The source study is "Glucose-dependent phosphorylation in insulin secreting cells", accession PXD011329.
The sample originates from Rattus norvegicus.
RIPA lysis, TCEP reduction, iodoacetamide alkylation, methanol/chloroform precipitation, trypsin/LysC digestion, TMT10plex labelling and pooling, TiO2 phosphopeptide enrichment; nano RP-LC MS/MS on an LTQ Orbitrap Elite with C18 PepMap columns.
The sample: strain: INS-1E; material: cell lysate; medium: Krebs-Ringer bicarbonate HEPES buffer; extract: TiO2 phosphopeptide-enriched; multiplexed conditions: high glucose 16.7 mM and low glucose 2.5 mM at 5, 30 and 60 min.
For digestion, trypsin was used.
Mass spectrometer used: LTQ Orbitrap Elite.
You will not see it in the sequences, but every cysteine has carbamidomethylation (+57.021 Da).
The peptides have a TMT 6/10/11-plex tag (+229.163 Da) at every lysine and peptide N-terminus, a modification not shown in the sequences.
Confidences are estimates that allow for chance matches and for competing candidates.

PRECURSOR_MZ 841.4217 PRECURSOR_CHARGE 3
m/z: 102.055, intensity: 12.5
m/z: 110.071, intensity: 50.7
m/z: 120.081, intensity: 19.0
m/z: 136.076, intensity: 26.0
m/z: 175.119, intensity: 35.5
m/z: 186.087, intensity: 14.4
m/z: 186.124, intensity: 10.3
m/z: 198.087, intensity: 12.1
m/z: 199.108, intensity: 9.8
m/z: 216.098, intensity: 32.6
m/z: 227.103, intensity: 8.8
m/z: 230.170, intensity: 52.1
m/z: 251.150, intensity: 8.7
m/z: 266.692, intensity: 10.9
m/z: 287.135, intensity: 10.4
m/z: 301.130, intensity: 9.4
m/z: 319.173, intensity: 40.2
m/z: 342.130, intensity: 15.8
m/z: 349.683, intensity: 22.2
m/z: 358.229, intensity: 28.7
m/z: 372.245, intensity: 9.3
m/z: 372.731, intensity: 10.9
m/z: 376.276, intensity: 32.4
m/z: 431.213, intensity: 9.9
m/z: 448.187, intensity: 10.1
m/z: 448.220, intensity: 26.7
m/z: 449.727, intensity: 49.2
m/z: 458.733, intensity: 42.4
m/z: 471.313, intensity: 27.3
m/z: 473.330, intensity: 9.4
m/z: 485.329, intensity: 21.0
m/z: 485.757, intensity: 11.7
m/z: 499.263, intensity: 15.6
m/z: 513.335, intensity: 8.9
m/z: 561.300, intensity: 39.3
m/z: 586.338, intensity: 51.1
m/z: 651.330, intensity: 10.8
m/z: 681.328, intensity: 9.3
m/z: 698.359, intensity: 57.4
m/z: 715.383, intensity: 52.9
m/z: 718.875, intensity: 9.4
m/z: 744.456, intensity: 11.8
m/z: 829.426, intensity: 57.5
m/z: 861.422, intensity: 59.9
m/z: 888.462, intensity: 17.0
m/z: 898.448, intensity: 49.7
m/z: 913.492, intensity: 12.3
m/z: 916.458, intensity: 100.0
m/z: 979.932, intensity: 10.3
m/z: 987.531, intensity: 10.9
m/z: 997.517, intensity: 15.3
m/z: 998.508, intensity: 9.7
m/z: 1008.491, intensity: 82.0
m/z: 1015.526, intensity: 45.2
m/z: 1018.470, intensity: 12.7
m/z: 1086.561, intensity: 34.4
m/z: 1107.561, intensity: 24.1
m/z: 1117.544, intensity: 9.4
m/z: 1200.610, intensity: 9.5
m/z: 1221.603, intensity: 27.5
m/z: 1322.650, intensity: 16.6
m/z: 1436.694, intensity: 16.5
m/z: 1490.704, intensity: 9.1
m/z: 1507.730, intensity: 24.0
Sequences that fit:
1. QLDENSVANTNVFYHIEGSR, 0.99
Modifications: only the fixed ones | Molecular formula: C106[13C]4H169N30[15N]O37 | Calculated mass: 2521.2400 Da | Mass error: +1.3 ppm | Matched intensity: 77% | Backbone bonds with an ion: 18 of 19 | Observed mass: 2521.243 Da | Residues whose order the peaks leave open: G18-S19
Fragment ions: 916.458 -> b6+ | 1008.491 -> y8+ | 861.422 -> y7+ | 829.426 -> b5+ | 698.359 -> y6+ | 715.383 -> b4+ | 230.170 -> tag ion | 586.338 -> b3+ | 110.071 -> H immonium | 898.448 -> b6-H2O+ | 1015.526 -> b7+ | 319.173 -> y3+ | 561.300 -> y5+ | 175.119 -> y1+ | 1086.561 -> b8+ | 216.098 -> y4-NH3++ | 358.229 -> b1+ | 1221.603 -> y10+ | 471.313 -> b2+ | 448.220 -> y4+ | 136.076 -> Y immonium | 1107.561 -> y9+ | 1507.730 -> y13+ | 349.683 -> y6++ | 120.081 -> F immonium | 888.462 -> a6+ | 1322.650 -> y11+ | 1436.694 -> y12+ | 997.517 -> b7-H2O+ | 186.087 -> int AN | 102.055 -> E immonium | 987.531 -> a7+ | 287.135 -> int ANT | 431.213 -> y7++ | 998.508 -> b7-NH3+ | 1200.610 -> b9+ | 301.130 -> int YH | 681.328 -> y6-NH3+ | 1490.704 -> y13-NH3+ | 251.150 -> int HI